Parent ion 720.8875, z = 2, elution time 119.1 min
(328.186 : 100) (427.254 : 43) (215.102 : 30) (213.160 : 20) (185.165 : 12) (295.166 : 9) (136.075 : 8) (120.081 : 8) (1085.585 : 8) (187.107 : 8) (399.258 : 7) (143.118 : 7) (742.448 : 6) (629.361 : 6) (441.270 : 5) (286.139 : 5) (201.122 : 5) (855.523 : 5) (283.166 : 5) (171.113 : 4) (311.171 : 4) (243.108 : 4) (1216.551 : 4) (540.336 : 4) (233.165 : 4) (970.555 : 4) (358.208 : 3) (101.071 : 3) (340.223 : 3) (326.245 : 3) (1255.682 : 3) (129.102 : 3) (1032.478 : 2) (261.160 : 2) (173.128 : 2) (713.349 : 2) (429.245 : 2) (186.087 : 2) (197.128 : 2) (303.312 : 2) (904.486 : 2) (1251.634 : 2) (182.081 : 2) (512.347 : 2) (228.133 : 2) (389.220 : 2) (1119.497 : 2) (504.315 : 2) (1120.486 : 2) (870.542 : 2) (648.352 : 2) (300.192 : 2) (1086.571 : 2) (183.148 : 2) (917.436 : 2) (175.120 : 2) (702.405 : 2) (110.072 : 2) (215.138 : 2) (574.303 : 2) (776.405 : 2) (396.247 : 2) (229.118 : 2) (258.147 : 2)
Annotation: 358.208 y4 | 429.245 y5 +A | 629.361 y7 +SL | 742.448 y8 +L | 855.523 y9 +L | 970.555 y10 +D | 1085.585 y11 +D | 1255.682 y13 +GL | 186.087 b2 +AN | 243.108 b3 +G | 129.102 y1-H2O
Best hit: ANGLDDLLSLAGGPK
Estimated confidence: 90%
Mods: none
Elemental formula: C62H105N17O22
Monoisotopic mass: 1439.7620 Da
Precursor mass error: -1.1 ppm
Cleavages seen: 9 of 14
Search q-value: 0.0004
Residues whose order the peaks leave open: A1-N2, S9-L10, G12-K15

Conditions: Digested with trypsin. Tandem mass spectra were obtained by HCD.